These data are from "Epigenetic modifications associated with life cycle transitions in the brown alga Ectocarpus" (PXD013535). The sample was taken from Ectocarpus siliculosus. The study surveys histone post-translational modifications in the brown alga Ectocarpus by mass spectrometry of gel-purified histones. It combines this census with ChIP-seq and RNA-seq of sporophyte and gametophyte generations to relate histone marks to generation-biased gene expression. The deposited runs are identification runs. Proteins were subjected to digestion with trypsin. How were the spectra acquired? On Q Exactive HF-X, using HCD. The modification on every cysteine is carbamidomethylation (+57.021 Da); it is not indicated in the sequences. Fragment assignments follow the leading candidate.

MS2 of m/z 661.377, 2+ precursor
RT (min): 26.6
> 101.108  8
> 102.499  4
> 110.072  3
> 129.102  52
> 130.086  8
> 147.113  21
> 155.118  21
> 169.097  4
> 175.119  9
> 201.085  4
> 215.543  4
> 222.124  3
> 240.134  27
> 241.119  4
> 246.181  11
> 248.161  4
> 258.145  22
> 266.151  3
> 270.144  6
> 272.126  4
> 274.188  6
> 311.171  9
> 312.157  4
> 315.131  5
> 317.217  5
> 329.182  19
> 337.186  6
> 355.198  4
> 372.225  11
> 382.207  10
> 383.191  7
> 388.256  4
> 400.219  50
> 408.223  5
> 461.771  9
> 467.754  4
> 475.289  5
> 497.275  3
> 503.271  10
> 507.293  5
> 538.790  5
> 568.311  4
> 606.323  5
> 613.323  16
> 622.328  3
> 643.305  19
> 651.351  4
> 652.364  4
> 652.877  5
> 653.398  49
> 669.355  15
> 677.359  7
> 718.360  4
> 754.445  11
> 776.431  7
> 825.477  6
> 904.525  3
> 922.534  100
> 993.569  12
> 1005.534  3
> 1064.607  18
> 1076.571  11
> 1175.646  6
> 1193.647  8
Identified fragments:
* 101.108 = a1
* 129.102 = y1-H2O
* 130.086 = y1-NH3
* 147.113 = y1
* 169.097 = AP internal
* 201.085 = EA internal
* 240.134 = b2-H2O
* 241.119 = b2-NH3
* 246.181 = y2
* 258.145 = b2
* 266.151 = PPA internal
* 270.144 = PAT internal
* 272.126 = EAA internal
* 311.171 = b3-H2O
* 312.157 = b3-NH3
* 317.217 = y3
* 329.182 = b3
* 337.186 = PPAA internal
* 372.225 = a4
* 382.207 = b4-H2O
* 383.191 = b4-NH3
* 388.256 = y4
* 400.219 = b4
* 408.223 = PPAAA internal
* 461.771 = y10 2+
* 467.754 = b10 2+
* 497.275 = b5
* 503.271 = b11 2+
* 507.293 = PPAAAV internal
* 538.790 = b12 2+
* 568.311 = b6
* 651.351 = b7-H2O
* 653.398 = y7
* 669.355 = b7
* 754.445 = y8
* 825.477 = y9
* 904.525 = y10-H2O
* 922.534 = y10
* 993.569 = y11
* 1005.534 = b11
* 1064.607 = y12
* 1076.571 = b12
* 1175.646 = b13
* 1193.647 = y13
What it could be: {"KEAAPATPPAAAVK": "99%"}
Modifications: none
Elemental formula: C59H100N16O18
Calculated monoisotopic mass: 1320.7402 Da
Intensity explained: 81%
Cleavages seen: 11 of 13
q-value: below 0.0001
Neutral mass: 1320.739 Da
Order not fixed by the main ion series: P8-A10